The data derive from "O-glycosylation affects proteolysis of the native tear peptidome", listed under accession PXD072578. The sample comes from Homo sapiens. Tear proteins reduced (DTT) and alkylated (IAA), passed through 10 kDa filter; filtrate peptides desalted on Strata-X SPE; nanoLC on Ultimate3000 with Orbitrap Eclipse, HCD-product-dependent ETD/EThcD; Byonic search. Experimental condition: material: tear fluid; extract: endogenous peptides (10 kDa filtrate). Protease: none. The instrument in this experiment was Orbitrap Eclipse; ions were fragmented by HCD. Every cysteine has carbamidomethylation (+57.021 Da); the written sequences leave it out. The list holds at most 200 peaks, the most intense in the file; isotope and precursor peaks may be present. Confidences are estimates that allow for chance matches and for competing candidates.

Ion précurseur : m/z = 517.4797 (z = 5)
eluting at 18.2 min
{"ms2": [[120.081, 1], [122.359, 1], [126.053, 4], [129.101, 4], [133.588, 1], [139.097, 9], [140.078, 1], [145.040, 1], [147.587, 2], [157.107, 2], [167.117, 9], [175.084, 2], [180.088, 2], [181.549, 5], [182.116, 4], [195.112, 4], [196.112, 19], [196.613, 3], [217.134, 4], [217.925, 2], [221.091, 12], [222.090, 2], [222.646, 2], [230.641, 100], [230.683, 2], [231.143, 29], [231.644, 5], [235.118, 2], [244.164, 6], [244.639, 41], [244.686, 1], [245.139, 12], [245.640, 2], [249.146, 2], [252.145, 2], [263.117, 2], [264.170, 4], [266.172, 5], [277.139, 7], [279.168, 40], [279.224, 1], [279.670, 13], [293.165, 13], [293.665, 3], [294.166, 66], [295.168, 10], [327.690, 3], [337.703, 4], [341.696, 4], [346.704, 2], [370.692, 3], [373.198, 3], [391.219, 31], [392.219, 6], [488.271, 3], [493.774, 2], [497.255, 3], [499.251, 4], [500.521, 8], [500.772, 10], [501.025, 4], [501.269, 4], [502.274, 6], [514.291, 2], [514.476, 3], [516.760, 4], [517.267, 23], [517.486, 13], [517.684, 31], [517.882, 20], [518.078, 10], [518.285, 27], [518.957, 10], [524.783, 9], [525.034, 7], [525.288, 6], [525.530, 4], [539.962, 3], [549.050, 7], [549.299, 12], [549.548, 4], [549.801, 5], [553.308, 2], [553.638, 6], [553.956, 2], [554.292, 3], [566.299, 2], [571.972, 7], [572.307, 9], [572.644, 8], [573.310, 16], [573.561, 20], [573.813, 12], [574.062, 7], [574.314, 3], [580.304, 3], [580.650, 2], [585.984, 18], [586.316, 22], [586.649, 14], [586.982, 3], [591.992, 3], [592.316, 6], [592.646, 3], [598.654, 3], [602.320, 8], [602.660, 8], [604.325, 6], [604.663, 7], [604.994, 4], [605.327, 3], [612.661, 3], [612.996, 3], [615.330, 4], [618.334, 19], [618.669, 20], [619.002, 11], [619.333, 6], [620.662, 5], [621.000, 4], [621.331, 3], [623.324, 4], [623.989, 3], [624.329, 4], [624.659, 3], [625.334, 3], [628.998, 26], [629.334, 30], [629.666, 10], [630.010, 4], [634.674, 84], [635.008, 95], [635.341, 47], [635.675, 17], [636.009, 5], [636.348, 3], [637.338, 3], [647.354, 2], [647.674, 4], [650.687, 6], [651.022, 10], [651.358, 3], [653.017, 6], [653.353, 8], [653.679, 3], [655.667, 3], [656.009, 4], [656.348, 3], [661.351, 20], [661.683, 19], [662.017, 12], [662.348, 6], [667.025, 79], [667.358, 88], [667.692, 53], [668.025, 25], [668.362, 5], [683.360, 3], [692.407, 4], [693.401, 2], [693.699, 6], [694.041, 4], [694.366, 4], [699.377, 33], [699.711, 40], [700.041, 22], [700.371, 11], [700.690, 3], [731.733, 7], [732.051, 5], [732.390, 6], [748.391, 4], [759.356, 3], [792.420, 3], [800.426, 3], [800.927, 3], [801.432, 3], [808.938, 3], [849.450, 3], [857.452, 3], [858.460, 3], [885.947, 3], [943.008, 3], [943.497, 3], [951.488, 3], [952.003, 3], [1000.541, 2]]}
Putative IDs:
1) RHPPPPPFQNQQRPPRRGHRQ, 0.90
Mods: none
Chemical formula: C112H175N45O27
Error: -3.2 ppm
Intensity explained: 46%
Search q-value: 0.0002
From protein: Proline-rich protein 4 (PRR4, Q16378)
Position in protein: 81-101
Precursor neutral mass: 2582.362 Da
Explained peaks:
imm F: 120.081
b2^2+: 147.587
internal PP-28: 167.117
internal PP: 195.112
b3^2+: 196.112
b3^2+ iso1: 196.613
internal HP: 235.118
b4^2+: 244.639
b4^2+ iso1: 245.139
b4^2+ iso2: 245.640
a2: 266.172
b2-17: 277.139
b5^2+: 293.165
b5^2+ iso1: 293.665
b2: 294.166
b2 iso1: 295.168
b6^2+: 341.696
b3: 391.219
b3 iso1: 392.219
b4: 488.271
y8-17^2+: 493.774
y4: 497.255
y13^3+: 553.308
b15^3+: 592.316
b15^3+ iso1: 592.646
y14^3+: 602.320
y14^3+ iso1: 602.660
y15^3+: 634.674
y15^3+ iso1: 635.008
y15^3+ iso2: 635.341
y15^3+ iso3: 635.675
y5: 653.353
y16^3+: 667.025
y16^3+ iso1: 667.358
y16^3+ iso2: 667.692
y16^3+ iso3: 668.025
y17^3+: 699.377
y17^3+ iso1: 699.711
y17^3+ iso2: 700.041
y17^3+ iso3: 700.371
y18^3+: 731.733
y6-17: 792.420
y15-17^2+: 943.008
y15^2+: 951.488